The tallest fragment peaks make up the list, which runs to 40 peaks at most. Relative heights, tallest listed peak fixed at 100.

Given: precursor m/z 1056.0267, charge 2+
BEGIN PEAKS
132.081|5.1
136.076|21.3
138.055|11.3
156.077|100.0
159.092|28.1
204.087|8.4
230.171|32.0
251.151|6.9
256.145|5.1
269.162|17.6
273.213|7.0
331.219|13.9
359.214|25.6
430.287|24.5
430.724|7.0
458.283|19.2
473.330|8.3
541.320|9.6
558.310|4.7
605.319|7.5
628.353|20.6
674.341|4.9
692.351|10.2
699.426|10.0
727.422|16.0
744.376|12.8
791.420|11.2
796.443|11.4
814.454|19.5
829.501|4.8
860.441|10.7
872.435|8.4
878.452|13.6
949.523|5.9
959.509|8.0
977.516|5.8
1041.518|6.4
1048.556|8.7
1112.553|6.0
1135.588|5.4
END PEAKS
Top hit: [TMT6plex]-EVM[Oxidation]SVSYASTNLEWLH, 99%
Modified residues: a TMT 6/10/11-plex tag on the N-terminus and oxidation on M3 | Calculated monoisotopic mass: 2110.0244 Da | Precursor error: +6.8 ppm | Bond coverage: 10 of 15 | Peptide ends: one end was not made by the enzyme | Order taken from the database: S9-W14
Assignments:
| m/z | ion |
|---|---|
| 156.077 | y1 |
| 269.162 | y2 |
| 359.214 | b1 |
| 458.283 | b2 |
| 605.319 | b3 |
| 692.351 | b4 |
| 791.420 | b5 |
| 878.452 | b6 |
| 1041.518 | b7 |
| 1112.553 | b8 |
| 251.151 | y2-H2O |
| 541.320 | b3-CH4SO |
| 628.353 | b4-CH4SO |
| 674.341 | b4-H2O |
| 727.422 | b5-CH4SO |
| 814.454 | b6-CH4SO |
| 860.441 | b6-H2O |
| 977.516 | b7-CH4SO |
| 1048.556 | b8-CH4SO |
| 1135.588 | b9-CH4SO |
| 331.219 | a1 |
| 430.287 | a2 |
| 136.076 | Y immonium |
| 159.092 | W immonium |
| 230.171 | intact tag |

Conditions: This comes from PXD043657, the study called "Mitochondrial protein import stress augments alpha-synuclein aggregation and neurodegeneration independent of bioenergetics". The origin of the sample is Mus musculus. The sample: material: spinal cord, Triton X-100 insoluble fraction; extract: 0.5% Triton X-100 insoluble fraction. Peptides were generated by digestion with trypsin. Instrument of acquisition: Orbitrap Fusion Lumos.